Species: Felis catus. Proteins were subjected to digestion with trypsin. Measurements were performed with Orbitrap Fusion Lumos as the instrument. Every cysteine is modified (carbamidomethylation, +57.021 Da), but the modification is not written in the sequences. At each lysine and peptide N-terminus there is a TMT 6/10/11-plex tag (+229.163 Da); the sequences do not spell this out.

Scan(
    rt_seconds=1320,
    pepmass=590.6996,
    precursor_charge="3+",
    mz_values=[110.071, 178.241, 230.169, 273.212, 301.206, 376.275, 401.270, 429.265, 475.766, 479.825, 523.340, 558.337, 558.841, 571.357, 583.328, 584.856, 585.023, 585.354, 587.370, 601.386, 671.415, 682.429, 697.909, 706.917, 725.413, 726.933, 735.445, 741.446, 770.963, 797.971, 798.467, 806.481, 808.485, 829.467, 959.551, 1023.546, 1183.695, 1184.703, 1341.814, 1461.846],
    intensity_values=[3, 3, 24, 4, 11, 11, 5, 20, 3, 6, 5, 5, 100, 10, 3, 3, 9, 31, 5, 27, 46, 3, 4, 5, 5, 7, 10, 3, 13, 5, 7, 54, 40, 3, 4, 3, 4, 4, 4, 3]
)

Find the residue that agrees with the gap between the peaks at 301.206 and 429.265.
Taking the difference yields 128.059, in agreement with glutamine (Q), residue mass 128.059.

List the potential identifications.
1. AQPAQSKPQK	0.99

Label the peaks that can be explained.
{"whole tag": 230.17, "a_1": 273.21, "b_1": 301.21, "y_1": 376.28, "a_2": 401.27, "b_2": 429.27, "y_4++": 479.83, "y_5++": 523.34, "precursor-NH3+++": 585.02, "b_7++": 585.35, "y_6++": 587.37, "y_3": 601.39, "y_8++": 671.42, "b_9++": 697.91, "b_5": 725.41, "y_9-NH3++": 726.93, "y_9++": 735.45, "internal-PAQSK": 741.45, "y_8": 1341.81}

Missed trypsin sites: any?
It has none.

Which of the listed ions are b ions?
b1, b2, b5, b7 and b9.